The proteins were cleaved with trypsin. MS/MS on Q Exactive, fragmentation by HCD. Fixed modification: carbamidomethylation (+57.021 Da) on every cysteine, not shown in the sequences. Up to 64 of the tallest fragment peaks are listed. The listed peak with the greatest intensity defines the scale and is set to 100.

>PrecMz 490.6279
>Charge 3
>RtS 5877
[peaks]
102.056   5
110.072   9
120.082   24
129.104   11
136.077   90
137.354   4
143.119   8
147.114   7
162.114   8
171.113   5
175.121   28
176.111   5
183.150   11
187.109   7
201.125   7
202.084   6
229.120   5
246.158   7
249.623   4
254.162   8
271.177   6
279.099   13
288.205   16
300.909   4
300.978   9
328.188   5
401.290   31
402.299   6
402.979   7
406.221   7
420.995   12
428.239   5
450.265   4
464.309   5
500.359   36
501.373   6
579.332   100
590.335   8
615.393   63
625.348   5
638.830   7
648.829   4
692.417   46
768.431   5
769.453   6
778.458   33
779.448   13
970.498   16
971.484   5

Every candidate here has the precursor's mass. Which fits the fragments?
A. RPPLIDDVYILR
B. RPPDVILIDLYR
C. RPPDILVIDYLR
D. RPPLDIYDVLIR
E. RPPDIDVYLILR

Answer: D

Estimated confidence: 99%
Peak assignments:
| m/z | ion |
|---|---|
| 175.121 | y1+ |
| 288.205 | y2+ |
| 401.290 | y3+ |
| 500.359 | y4+ |
| 615.393 | y5+ |
| 778.458 | y6+ |
| 254.162 | b2+ |
| 176.111 | b3++ |
| 464.309 | b4+ |
| 579.332 | b5+ |
| 692.417 | b6+ |
| 428.239 | b7++ |
| 970.498 | b8+ |
| 271.177 | y2-NH3+ |
| 201.125 | internal-LD-CO |
| 229.120 | internal-LD |
| 279.099 | internal-YD |
| 328.188 | internal-DVL |
| 136.077 | immonium Y |